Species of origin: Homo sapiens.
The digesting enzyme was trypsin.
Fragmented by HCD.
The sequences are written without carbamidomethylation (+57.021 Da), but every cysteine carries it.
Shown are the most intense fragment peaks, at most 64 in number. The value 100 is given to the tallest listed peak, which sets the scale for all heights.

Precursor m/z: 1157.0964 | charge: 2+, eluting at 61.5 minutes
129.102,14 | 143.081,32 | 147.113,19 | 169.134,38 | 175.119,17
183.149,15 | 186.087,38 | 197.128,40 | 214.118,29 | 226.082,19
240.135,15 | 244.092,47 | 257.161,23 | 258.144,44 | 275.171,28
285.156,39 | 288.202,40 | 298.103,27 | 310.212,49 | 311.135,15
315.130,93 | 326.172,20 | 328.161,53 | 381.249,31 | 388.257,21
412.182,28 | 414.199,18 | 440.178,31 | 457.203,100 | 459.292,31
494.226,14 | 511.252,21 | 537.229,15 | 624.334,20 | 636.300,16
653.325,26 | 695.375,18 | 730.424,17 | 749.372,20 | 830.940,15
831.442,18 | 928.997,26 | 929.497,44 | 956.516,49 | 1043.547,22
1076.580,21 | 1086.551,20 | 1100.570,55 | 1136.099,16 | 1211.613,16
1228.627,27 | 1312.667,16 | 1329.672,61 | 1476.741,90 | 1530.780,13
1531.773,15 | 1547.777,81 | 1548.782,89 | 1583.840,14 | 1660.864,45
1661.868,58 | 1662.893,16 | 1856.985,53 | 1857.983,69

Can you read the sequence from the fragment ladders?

Charge 2+ and m/z 1157.0964 put the neutral mass of the precursor at 2312.178 Da.

y-ion series, C-terminus onward, starting at 19.018 (water plus a proton):
y1 147.113: +128.095 = K
y2 275.171: +128.058 = Q
y3 388.257: +113.086 = L/I
y4 459.292: +71.035 = A
y6 730.424: +271.132 = a gap that could be D + R
y8 956.516: +226.092 = a gap that could be E + P
y9 1043.547: +87.031 = S
y10 1100.570: +57.023 = G
y11 1228.627: +128.057 = Q
y12 1329.672: +101.045 = T
y13 1476.741: +147.069 = F
y14 1547.777: +71.036 = A
y15 1660.864: +113.087 = L/I
y17 1856.985: +196.121 = a gap that could be P + V
Gap between the last y ion and the whole peptide (MH+): 456.20 = residues not identified by this step

b series, reading in from the N-terminus, initial value a proton (1.007):
b 143.081: +142.074 = a mass that would fit A + A
b 214.118: +71.037 = A
b 328.161: +114.043 = N
b 457.203: +129.042 = E
b 653.325: +196.122 = a gap that could be P + V

These steps get as far as (142.074 Da)ANE(196.122 Da)LAFTQGS(226.092 Da)(271.132 Da)ALQK, leaving the gaps open. L stands for leucine or isoleucine, which have the same mass.

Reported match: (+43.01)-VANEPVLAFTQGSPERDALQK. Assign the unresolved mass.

142.074 Da is (+43.01)-V, whose residues add up to 142.074.
196.122 Da is PV, whose residues add up to 196.121.
226.092 Da is PE, whose residues add up to 226.095.
271.132 Da is RD, whose residues add up to 271.128.
Its calculated mass is 2312.176 Da, and the precursor gives 2312.178.

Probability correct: 0.99
Assigned peaks:
- y1, 147.113
- y2, 275.171
- y3, 388.257
- y4, 459.292
- y6, 730.424
- y8, 956.516
- y9, 1043.547
- y10, 1100.570
- y11, 1228.627
- y12, 1329.672
- y13, 1476.741
- y14, 1547.777
- y15, 1660.864
- y15 2+, 830.940
- y17, 1856.985
- y17 2+, 928.997
- b1, 143.081
- b2, 214.118
- b3, 328.161
- b4, 457.203
- b6, 653.325
- y1-H2O, 129.102
- y2-H2O, 257.161
- y2-NH3, 258.144
- b3-NH3, 311.135
- b4-NH3, 440.178
- b5-NH3, 537.229
- b6-NH3, 636.300
- internal PV-CO, 169.134
- internal AN, 186.087
- internal PV, 197.128
- internal NE-H2O, 226.082
- internal NE, 244.092
- internal PVL, 310.212
- internal ANE, 315.130
- internal EPV, 326.172
- internal PVLA, 381.249
- internal ANEP, 412.182
- y15 2+ 13C, 831.442
- y17 2+ 13C, 929.497
- y14 13C, 1548.782
- y15 13C, 1661.868
- y17 13C, 1857.983